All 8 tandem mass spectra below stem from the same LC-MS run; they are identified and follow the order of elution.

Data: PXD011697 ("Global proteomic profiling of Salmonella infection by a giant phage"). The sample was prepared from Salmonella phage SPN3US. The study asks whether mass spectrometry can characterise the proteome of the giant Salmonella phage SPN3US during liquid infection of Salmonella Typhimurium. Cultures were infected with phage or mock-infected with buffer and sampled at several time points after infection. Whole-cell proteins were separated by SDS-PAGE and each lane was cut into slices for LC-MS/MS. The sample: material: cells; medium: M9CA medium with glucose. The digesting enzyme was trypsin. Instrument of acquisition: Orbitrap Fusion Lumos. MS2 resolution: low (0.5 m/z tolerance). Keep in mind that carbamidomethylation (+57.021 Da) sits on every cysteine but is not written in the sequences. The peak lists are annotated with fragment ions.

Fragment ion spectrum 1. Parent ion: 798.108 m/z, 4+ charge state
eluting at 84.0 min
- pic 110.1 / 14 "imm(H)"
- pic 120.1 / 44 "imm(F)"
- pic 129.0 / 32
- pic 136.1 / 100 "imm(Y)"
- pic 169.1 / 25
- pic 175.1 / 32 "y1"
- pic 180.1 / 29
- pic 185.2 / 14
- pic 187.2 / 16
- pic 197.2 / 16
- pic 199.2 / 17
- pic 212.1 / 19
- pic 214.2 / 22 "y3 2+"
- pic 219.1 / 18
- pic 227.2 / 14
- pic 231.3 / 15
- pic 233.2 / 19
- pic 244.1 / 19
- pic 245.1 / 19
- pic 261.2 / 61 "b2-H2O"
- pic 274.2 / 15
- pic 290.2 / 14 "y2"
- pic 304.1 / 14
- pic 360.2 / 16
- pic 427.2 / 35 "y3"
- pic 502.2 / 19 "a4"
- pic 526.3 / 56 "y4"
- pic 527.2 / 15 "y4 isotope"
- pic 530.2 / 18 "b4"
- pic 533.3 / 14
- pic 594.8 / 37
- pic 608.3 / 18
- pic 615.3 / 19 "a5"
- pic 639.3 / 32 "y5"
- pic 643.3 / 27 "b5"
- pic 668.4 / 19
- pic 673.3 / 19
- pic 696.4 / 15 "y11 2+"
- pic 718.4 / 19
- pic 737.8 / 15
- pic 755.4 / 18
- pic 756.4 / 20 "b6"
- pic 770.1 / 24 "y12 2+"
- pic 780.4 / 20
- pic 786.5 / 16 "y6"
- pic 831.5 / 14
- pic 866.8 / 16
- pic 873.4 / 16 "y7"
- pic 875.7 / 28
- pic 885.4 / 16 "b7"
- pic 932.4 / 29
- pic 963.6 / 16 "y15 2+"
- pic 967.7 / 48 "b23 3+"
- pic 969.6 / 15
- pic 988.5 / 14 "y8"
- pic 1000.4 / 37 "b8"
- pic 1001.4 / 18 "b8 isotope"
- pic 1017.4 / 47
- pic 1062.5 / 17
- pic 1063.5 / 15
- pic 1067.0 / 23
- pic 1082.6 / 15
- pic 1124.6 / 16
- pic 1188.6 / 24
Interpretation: YDNHLLEDYTEEEFKQM(+15.99)DSFIVHDR
Confidence: near certain, 99%

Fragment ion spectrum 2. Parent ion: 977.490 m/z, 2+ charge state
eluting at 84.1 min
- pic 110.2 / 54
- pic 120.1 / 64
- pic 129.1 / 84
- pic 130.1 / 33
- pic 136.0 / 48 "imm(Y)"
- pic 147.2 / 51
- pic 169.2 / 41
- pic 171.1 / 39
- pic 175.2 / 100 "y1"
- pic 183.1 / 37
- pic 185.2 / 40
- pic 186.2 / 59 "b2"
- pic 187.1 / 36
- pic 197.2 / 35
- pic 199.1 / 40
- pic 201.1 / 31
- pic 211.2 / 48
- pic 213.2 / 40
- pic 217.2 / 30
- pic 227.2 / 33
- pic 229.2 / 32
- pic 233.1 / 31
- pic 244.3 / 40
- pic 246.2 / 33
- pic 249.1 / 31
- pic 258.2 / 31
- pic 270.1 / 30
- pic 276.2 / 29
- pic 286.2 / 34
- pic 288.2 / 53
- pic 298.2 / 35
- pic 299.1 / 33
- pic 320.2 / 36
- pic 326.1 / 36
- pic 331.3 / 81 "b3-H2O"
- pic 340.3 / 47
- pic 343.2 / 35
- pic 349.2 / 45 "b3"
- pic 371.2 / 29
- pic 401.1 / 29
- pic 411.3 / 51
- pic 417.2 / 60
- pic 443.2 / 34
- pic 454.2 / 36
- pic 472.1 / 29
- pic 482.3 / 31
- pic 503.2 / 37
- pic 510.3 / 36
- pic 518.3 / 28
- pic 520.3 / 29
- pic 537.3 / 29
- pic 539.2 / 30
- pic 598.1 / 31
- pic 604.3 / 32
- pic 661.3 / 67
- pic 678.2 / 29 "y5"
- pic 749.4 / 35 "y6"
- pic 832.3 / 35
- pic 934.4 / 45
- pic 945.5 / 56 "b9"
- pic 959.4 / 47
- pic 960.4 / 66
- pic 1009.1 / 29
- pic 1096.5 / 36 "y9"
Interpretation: GKYPLEAVSIM(+15.99)ATICER
Confidence: near certain, 99%

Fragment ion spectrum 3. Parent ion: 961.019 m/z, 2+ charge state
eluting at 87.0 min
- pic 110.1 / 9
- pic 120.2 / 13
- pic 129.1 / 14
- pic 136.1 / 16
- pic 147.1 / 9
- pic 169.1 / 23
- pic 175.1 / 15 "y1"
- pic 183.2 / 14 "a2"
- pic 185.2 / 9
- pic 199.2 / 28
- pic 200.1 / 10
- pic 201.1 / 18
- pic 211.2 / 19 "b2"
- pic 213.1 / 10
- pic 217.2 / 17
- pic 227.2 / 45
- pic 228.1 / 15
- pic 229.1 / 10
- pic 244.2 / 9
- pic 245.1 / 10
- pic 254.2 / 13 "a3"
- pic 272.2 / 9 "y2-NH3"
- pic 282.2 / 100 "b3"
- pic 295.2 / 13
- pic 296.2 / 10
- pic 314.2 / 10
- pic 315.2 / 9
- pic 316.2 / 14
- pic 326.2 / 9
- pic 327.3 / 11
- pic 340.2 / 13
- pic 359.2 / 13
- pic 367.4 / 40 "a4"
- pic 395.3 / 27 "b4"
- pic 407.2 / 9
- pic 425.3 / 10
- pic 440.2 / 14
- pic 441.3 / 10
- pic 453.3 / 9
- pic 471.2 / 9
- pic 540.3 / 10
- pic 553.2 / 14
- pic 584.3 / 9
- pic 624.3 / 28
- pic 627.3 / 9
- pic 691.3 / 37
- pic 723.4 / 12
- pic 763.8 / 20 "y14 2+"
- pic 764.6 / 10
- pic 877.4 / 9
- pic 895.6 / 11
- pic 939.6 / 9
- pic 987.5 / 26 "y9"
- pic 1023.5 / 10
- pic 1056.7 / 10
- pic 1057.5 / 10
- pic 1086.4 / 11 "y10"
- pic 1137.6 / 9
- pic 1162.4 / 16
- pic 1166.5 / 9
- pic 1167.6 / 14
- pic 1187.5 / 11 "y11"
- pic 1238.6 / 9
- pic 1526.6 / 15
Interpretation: LPAIPELTVGGGVNWQNR
Confidence: very likely, 90%

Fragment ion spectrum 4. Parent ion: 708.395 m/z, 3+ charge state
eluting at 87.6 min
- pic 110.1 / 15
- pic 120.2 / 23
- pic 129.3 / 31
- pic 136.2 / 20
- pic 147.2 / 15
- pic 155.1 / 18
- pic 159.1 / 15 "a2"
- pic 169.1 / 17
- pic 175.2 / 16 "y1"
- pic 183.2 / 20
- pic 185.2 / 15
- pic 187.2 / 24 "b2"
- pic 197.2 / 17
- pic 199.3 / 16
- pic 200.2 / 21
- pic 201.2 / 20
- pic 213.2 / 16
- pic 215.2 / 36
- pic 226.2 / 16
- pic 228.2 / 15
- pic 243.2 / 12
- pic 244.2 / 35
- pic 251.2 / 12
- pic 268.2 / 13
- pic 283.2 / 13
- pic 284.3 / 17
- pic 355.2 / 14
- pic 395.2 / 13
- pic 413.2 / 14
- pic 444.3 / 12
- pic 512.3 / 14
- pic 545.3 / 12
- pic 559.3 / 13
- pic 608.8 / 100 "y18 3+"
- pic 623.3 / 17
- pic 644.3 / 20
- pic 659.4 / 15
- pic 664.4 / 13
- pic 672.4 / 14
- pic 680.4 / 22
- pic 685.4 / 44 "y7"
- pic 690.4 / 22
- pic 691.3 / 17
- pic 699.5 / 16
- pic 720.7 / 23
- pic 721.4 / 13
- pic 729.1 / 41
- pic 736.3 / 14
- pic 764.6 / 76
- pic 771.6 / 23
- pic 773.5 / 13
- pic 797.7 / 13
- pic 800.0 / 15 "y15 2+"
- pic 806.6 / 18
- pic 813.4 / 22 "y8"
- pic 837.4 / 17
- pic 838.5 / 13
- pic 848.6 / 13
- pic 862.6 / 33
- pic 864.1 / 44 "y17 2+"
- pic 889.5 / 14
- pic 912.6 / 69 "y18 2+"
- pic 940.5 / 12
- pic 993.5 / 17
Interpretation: ADLPGAETILESIKPAGVVSR
Confidence: very likely, 90%

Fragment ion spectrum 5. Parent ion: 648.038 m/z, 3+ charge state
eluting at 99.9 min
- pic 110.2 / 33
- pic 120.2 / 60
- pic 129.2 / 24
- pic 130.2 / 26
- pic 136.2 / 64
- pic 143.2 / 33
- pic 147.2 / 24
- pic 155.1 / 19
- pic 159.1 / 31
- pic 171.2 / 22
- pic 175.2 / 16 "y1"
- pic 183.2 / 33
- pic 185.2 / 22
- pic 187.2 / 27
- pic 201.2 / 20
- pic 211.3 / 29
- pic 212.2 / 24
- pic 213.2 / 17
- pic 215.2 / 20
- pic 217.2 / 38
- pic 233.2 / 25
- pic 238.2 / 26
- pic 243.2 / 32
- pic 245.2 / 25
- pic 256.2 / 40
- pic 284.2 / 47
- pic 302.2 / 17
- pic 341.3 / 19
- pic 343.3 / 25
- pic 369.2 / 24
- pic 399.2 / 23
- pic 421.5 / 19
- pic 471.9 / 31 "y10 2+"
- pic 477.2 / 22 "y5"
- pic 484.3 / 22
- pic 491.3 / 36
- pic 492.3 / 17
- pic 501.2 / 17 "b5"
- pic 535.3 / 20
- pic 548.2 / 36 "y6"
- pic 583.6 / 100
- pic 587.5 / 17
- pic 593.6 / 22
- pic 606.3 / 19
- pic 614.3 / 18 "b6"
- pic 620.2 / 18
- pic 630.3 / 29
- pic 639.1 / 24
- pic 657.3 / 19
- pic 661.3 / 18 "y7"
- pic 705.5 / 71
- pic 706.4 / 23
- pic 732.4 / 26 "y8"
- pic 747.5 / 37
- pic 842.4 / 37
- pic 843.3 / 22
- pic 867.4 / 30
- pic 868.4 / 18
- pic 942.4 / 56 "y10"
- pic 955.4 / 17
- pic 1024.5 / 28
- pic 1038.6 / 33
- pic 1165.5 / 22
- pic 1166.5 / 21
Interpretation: TNTIALLSSVPLAIASGASR
Confidence: very likely, 90%

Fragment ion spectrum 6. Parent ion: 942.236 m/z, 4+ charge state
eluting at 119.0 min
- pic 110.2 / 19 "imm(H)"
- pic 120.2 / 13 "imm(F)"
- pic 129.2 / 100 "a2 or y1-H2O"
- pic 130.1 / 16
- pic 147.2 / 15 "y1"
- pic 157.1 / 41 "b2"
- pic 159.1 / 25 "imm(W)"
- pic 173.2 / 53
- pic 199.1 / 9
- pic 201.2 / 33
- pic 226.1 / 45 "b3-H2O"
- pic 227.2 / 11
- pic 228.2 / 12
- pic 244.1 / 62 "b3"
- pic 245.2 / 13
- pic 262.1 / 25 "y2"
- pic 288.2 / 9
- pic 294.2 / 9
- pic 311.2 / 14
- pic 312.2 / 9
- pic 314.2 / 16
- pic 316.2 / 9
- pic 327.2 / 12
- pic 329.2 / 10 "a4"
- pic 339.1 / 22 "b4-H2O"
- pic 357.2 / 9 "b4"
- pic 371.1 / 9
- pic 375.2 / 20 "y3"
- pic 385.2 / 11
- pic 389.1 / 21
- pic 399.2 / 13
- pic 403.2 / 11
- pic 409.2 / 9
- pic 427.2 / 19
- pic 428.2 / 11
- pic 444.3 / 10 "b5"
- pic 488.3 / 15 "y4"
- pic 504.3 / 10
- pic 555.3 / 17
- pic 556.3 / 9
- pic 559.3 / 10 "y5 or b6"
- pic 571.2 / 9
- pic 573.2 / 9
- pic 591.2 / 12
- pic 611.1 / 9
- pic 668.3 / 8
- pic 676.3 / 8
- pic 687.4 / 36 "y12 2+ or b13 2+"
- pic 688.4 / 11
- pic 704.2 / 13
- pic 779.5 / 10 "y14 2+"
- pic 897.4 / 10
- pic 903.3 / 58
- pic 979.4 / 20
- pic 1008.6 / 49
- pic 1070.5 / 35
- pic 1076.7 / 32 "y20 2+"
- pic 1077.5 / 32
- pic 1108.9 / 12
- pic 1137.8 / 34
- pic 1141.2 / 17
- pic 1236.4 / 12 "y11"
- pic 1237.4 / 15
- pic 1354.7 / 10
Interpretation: GVSLSDWSDLPDTLKPALEAIALHGTEENFALLDK
Confidence: very likely, 90%

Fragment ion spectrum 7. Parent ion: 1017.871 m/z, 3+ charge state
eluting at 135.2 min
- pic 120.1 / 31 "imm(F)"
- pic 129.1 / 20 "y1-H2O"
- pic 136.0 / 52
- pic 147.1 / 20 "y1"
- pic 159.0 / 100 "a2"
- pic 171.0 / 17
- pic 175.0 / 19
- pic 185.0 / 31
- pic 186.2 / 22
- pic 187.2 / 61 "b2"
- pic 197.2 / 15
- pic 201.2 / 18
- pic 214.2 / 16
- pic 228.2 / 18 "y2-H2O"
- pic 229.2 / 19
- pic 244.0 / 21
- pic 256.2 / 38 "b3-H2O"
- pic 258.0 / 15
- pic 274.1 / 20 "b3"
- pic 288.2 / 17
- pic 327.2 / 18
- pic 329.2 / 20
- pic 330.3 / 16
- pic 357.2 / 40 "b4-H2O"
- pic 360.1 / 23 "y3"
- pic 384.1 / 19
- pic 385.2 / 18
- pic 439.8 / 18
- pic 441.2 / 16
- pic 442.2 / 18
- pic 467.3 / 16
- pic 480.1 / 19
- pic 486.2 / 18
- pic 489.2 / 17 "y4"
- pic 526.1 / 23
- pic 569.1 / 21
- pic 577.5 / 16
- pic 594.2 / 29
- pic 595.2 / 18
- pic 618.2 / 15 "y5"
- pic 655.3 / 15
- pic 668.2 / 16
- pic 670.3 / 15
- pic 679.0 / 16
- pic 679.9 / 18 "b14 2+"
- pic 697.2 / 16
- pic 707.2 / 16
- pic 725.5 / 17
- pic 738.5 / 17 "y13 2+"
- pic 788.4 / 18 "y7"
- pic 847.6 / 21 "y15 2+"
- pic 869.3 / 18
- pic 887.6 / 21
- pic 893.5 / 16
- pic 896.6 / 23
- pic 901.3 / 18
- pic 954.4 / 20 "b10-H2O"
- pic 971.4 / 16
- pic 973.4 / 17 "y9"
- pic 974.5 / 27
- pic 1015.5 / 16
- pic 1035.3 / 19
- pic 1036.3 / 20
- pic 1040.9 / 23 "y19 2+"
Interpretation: SVSTPSAQTLSSLVAFFNQLGKAVEENVK
Confidence: very likely, 90%

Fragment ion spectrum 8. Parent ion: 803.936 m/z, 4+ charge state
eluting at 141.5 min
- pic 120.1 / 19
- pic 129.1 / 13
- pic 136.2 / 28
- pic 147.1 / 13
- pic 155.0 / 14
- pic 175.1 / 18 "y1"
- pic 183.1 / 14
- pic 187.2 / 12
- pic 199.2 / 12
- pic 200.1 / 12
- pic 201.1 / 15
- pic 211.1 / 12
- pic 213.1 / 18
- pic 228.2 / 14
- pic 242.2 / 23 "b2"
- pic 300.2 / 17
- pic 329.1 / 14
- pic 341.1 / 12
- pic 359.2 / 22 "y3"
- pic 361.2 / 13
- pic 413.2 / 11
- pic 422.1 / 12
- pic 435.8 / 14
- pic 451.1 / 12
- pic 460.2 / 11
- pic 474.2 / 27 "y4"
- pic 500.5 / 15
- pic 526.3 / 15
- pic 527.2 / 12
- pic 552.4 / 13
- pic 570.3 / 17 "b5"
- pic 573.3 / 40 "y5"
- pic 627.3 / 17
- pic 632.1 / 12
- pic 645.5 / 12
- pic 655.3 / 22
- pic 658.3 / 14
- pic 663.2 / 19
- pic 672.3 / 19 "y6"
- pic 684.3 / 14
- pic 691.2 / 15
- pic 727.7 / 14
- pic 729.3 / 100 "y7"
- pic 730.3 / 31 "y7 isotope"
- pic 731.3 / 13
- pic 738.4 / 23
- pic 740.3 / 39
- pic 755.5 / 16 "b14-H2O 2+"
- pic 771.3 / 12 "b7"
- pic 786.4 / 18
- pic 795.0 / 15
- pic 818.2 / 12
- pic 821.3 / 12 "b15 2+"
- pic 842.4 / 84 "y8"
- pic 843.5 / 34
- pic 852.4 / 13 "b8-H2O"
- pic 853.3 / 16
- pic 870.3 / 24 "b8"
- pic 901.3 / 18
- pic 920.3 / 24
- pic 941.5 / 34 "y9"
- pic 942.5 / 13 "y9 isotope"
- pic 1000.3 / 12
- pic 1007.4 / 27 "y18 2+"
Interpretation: LQNTISNVLSETLNLLDM(+15.99)QQVLGVVDALR
Confidence: near certain, 99%